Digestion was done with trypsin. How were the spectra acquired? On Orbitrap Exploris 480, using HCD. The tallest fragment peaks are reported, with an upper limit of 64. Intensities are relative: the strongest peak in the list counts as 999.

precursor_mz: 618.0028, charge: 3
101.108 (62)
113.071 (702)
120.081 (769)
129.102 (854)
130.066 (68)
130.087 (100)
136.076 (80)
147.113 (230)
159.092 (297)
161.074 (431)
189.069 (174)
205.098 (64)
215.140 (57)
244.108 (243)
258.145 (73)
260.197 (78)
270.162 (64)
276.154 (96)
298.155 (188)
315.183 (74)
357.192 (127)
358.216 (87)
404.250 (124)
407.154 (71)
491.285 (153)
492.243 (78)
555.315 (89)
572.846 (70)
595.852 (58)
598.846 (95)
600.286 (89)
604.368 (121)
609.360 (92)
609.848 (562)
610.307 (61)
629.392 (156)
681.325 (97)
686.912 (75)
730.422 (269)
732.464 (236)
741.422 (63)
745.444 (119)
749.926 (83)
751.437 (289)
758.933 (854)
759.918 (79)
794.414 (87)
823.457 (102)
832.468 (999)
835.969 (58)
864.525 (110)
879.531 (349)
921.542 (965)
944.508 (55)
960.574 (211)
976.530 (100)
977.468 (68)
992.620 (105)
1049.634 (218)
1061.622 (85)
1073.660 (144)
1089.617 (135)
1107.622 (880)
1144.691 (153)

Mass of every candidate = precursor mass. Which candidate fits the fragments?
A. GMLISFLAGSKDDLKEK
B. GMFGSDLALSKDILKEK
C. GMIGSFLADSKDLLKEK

Option B, GMFGSDLALSKDILKEK. The counts of b and y ions that match are 5 for A, 14 for B and 7 for C.

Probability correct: 99%
Ion assignments: 101.108 Imm-K; 120.081 Imm-F; 129.102 y(1)-H2O; 130.066 y(2)-NH3++; 130.087 y(1)-NH3; 147.113 y(1); 161.074 a(2); 189.069 b(2); 258.145 y(2)-H2O; 276.154 y(2); 404.250 y(3); 407.154 internal-FGSD; 555.315 y(15)+++; 572.846 y(10)++; 629.392 y(11)++; 686.912 y(12)++; 730.422 y(13)++; 745.444 y(6); 749.926 y(14)-H2O++; 758.933 y(14)++; 823.457 y(15)-H2O++; 832.468 y(15)++; 960.574 y(8); 1073.660 y(9); 1144.691 y(10)
Further peaks fit a co-eluting peptide: KWGLFISSGIK, 2+, precursor 618.36. Ions: 260.197 y(2); 315.183 b(2); 491.285 y(5); 604.368 y(6); 751.437 y(7); 864.525 y(8); 921.542 y(9); 976.530 b(9); 1089.617 b(10); 1107.622 y(10)